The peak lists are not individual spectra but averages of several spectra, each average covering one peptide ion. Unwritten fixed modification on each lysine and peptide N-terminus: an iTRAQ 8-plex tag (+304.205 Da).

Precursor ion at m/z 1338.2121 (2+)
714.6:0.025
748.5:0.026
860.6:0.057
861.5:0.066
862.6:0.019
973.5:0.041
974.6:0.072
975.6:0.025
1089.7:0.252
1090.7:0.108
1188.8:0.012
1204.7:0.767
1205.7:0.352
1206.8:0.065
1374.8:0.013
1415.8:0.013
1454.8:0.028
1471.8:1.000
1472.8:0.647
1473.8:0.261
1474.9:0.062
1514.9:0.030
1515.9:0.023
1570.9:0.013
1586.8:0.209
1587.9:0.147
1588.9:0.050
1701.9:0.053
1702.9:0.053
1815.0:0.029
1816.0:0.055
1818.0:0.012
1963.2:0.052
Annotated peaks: 860.6 -> y8; 973.5 -> y9 +L; 1374.8 -> y13; 1471.8 -> y14 +P; 1586.8 -> y15 +D; 1701.9 -> y16 +D; 1815.0 -> y17 +L; 748.5 -> b4; 861.5 -> b5 +L; 974.6 -> b6 +L; 1089.7 -> b7 +D; 1204.7 -> b8 +D; 1415.8 -> b10 +PN; 1514.9 -> b11 +V; 1702.9 -> b13 +GM; 1816.0 -> b14 +L; 1963.2 -> b15 +F; 1454.8 -> y14-17; 862.6 -> b5+i; 975.6 -> b6+i; 1090.7 -> b7+i; 1205.7 -> b8+i; 1472.8 -> y14+i; 1515.9 -> b11+i; 1587.9 -> y15+i
Top candidate: QAPFLLDDPNVGMLFPADAIAR, 50%; else QAPFLLDDPNVGMIFPADAIAR, 50%
The I/L forms fit the peaks equally well.

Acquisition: Source species: Arabidopsis thaliana. Ion dissociation was performed by CID. Low-resolution MS/MS; allow 0.5 m/z on fragment masses.